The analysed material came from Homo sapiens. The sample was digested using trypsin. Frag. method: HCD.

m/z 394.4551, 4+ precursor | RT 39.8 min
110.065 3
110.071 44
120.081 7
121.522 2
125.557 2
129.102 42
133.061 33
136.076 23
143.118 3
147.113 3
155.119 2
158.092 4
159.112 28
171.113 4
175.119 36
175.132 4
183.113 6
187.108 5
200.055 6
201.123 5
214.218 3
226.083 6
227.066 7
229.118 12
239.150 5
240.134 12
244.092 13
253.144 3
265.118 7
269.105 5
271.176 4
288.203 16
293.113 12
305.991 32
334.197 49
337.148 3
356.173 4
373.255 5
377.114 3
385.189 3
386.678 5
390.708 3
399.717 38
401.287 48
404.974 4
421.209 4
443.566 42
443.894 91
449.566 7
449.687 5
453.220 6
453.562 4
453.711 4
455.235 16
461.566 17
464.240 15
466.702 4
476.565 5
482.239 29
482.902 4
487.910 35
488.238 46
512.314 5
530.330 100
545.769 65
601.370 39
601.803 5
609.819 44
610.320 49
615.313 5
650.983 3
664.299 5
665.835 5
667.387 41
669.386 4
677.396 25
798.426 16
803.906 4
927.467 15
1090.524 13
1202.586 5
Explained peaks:
| m/z | ion |
|---|---|
| 175.119 | y1 +R |
| 288.203 | y2 +L |
| 401.287 | y3 +L |
| 530.330 | y4 +E |
| 667.387 | y5 +H |
| 334.197 | y5++ |
| 798.426 | y6 +M |
| 399.717 | y6++ |
| 927.467 | y7 +E |
| 464.240 | y7++ |
| 1090.524 | y8 +Y |
| 545.769 | y8++ |
| 609.819 | y9++ +K |
| 449.566 | y10+++ +Q |
| 487.910 | y11+++ +D |
| 229.118 | b2 +LD |
| 158.092 | y1-NH3 |
| 271.176 | y2-NH3 |
| 512.314 | y4-H2O |
| 390.708 | y6-H2O++ |
| 455.235 | y7-H2O++ |
| 201.123 | a2 |
| 244.092 | DQ internal |
| 265.118 | YE-CO internal |
| 269.105 | MH internal |
| 293.113 | YE internal |
| 421.209 | KYE internal |
| 110.071 | imm(H) |
| 136.076 | imm(Y) |
| 610.320 | y9++ isotope |
Likeliest peptide: LDQKYEMHELLR
ID confidence: 0.99
Calculated monoisotopic mass: 1573.7923 Da; Bonds covered: 11 of 11; Stretches of unproven order: none